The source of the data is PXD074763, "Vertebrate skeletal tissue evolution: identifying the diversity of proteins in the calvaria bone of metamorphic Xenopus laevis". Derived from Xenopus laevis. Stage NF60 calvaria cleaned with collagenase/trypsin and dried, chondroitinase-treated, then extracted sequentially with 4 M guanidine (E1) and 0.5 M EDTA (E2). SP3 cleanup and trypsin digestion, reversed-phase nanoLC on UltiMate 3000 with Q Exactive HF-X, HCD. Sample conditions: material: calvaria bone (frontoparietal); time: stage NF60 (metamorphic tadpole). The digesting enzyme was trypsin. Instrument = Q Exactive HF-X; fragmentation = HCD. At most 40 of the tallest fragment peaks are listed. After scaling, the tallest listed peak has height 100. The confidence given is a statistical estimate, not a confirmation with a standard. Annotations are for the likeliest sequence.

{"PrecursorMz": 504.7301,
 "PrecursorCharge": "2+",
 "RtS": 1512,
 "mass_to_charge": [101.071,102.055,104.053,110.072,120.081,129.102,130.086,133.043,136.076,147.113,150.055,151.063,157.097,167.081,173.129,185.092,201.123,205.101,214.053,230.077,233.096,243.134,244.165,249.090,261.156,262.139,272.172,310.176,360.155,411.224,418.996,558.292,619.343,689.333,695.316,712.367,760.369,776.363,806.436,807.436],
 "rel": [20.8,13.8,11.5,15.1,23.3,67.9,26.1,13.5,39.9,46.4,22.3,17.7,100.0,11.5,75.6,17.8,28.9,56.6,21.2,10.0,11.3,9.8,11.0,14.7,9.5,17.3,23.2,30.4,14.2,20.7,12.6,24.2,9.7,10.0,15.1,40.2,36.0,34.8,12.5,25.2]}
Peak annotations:
M immonium: 104.05
F immonium: 120.08
y1-H2O: 129.10
y1-NH3: 130.09
Y immonium: 136.08
y1: 147.11
b2-CH4SO: 185.09
b2: 249.09
y2: 310.18
y3: 411.22
y4: 558.29
y5: 689.33
y6: 760.37
Best hit: TM(+15.99)AMFTYK, secure, 98%
Elemental formula: C45H69N9O13S2 | Monoisotopic mass: 1007.4456 Da | Precursor error: +0.0 ppm | Explained intensity: 36% | Species: Xenopus laevis | Residues the ladder does not order: T1-M2